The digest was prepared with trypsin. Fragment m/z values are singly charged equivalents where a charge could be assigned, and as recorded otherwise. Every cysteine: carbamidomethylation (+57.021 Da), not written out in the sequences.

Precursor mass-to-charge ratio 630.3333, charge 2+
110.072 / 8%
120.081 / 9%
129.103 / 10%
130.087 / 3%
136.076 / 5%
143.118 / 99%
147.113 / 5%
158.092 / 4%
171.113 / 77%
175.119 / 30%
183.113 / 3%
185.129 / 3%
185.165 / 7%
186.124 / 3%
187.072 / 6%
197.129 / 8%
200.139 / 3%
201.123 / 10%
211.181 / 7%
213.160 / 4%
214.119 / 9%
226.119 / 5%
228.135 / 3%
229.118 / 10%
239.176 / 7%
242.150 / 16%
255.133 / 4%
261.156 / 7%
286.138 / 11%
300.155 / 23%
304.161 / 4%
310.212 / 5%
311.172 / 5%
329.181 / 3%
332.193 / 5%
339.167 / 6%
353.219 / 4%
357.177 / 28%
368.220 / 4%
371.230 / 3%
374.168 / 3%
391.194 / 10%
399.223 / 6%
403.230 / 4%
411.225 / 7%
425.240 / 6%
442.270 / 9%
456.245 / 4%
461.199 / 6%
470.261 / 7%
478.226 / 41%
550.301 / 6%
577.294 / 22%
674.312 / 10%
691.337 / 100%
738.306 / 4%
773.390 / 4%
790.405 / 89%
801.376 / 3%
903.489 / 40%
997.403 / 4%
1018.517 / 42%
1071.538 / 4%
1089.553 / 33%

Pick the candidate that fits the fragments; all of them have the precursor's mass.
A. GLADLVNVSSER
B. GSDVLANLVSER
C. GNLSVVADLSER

Best fit: A

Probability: 99%
Identified fragments: y1 (175.119), y2 (304.161), y3 (391.194), y4 (478.226), y5 (577.294), y6 (691.337), y7 (790.405), y8 (903.489), y9 (1018.517), y10 (1089.553), b2 (171.113), b3 (242.150), b4 (357.177), b5 (470.261), y1-NH3 (158.092), y3-NH3 (374.168), y4-NH3 (461.199), y6-NH3 (674.312), y10-H2O (1071.538), b4-H2O (339.167), a2 (143.118), a4 (329.181), internal LA (185.129), internal LV-CO (185.165), internal VN-CO (186.124), internal AD (187.072), internal DL-CO (201.123), internal LV (213.160), internal VN (214.119), internal DL (229.118), internal LAD (300.155), internal ADLV (399.223)